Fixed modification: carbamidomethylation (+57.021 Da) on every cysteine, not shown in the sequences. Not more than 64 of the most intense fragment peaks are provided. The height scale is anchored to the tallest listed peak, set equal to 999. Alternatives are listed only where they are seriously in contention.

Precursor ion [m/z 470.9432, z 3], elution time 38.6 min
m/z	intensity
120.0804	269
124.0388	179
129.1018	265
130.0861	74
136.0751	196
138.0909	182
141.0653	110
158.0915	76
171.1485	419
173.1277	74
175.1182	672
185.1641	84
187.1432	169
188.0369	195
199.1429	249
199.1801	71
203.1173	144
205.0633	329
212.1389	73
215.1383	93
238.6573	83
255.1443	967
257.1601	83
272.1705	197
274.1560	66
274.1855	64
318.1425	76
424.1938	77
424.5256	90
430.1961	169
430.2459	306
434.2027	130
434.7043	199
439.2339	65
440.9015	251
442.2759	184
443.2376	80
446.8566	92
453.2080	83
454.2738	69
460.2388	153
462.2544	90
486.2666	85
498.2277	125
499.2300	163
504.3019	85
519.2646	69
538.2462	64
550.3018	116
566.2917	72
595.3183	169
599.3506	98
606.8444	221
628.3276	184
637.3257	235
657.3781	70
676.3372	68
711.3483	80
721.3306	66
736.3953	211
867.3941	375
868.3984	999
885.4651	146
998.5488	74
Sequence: VVITIKEPAPSEK
Reliability: 99%
Modified residues: none; Theoretical neutral mass: 1409.8130 Da; Precursor mass error: -3.7 ppm; Bonds covered: 6 of 12; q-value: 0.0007; Taxon: Nitrososphaera viennensis; Precursor neutral mass: 1409.808 Da; Residues the ladder does not order: K6-E7, P8-A9, P10-K13
Labelled peaks:
- y1-H2O, 129.1018
- y1-NH3, 130.0861
- a2, 171.1485
- b2, 199.1429
- y8^2+, 443.2376
- y4, 460.2388
- y10^2+, 550.3018
- y11^2+, 606.8444
- y6, 628.3276
- y8, 885.4651
- y9, 998.5488

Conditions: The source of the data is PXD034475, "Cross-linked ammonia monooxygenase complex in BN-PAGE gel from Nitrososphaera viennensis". The sample material stems from Nitrososphaera viennensis EN76. Experimental condition: strain: EN76; material: membrane protein complex (ammonia monooxygenase band); treatment: DSSO cross-linking; medium: freshwater medium with ammonium chloride and pyruvate, continuous culture; extract: DDM membrane extract, BN-PAGE band 7. Peptides were produced with trypsin as the protease. Spectra from Q Exactive HF, fragmentation method HCD.